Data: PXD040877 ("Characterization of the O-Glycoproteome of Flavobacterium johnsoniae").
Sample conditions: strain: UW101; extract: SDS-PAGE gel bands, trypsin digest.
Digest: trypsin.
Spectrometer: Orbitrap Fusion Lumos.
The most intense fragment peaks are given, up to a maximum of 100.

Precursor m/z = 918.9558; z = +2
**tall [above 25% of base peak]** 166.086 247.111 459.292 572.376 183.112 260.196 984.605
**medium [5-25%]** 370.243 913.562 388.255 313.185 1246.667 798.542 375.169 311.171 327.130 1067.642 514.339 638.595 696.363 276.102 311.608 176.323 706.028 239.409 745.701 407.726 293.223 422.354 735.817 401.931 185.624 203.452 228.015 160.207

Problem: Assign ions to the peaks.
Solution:
m/z 183.112: b(2)-CH4SO+
m/z 247.111: b(2)+
m/z 260.196: y(2)+
m/z 276.102: M(+15.99)Q internal
m/z 311.171: b(3)-CH4SO+
m/z 313.185: IAQ internal
m/z 370.243: y(3)-H2O+
m/z 375.169: b(3)+
m/z 388.255: y(3)+
m/z 459.292: y(4)+
m/z 572.376: y(5)+
m/z 798.542: y(7)+
m/z 913.562: y(8)+
m/z 984.605: y(9)+
m/z 1067.642: y(10)-CH4SO+
m/z 1246.667: y(11)+

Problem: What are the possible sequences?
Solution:
#1 VM(+15.99)QSEDM(+15.99)ADLIIAQLK - firm, 99%

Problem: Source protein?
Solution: Short-chain dehydrogenase/reductase SDR (Fjoh_5037, A5F9T3), residues 206 to 221.

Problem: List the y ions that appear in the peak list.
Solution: y2, y3, y4, y5, y7, y8, y9 and y11.

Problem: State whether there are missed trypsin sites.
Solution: The peptide contains none.